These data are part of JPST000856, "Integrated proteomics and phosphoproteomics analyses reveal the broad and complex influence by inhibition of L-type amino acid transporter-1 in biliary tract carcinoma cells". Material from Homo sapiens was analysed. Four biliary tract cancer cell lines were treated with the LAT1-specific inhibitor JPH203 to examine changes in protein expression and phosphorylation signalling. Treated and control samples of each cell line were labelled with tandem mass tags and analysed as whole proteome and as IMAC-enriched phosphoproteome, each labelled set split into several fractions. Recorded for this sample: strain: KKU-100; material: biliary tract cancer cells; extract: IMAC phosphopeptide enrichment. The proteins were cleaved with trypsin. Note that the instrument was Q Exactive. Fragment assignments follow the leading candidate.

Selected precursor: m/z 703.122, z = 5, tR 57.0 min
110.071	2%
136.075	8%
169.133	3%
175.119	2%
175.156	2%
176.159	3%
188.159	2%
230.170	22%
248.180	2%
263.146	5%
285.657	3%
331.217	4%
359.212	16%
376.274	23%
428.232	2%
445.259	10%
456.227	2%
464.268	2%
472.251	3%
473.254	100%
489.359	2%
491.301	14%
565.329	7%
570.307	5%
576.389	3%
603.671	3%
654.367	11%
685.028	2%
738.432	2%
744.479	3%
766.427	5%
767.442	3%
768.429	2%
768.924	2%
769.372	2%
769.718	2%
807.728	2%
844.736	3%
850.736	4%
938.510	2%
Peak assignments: y1 376.27, y2 491.30, y3 654.37, y4 767.44, y6 938.51, y10^3 565.33, y11^3 603.67, y13^3 685.03, b1 359.21, b2 473.25, b3 570.31, b5 766.43, b2-NH3 456.23, a1 331.22, a2 445.26, a5 738.43, imm. Y 136.08, intact tag 230.17
Hits: {"(tmt)-ENPPVEDS(ph)S(ph)DEDDK(tmt)RNQGNLYDK(tmt)": "near certain"}
PTMs: a TMT 6/10/11-plex tag on the N-terminus, phosphorylation on S8, phosphorylation on S9, a TMT 6/10/11-plex tag on K14 and a TMT 6/10/11-plex tag on K23
Chemical formula: C132[13C]12H228N35[15N]3O59P2
Calculated mass: 3510.5798 Da
Bond coverage: 12 of 22
Protein match: Dolichyl-diphosphooligosaccharide--protein glycosyltransferase subunit STT3B (STT3B, Q8TCJ2)
Protein positions: 491-513
Species: Homo sapiens
Residues whose order the peaks leave open: P4-V5, E6-D10, E11-D12, K14-Q17, G18-N19